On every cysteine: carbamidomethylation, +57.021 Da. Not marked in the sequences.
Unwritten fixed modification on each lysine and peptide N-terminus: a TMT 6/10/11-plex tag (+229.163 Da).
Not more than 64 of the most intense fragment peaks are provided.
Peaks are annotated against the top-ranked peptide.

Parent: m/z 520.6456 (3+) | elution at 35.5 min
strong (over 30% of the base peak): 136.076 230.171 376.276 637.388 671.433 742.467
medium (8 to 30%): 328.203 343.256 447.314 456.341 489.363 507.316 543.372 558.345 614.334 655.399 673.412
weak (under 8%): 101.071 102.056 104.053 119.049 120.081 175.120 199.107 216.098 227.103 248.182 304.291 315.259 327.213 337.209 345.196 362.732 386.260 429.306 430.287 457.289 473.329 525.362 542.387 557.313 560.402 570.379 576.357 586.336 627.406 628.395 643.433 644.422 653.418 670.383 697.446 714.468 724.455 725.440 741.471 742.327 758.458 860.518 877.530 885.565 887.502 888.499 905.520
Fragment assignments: none
Best hit: none found
Measured neutral mass: 1558.915 Da

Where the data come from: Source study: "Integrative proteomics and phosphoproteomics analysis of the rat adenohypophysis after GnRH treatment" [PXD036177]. Species: Rattus norvegicus. Sample conditions: material: adenohypophysis; multiplexed conditions: negative control and GnRH (gonadorelin) treated. Cleavage enzyme: trypsin. Fragment spectra were generated by HCD and measured on Q Exactive HF.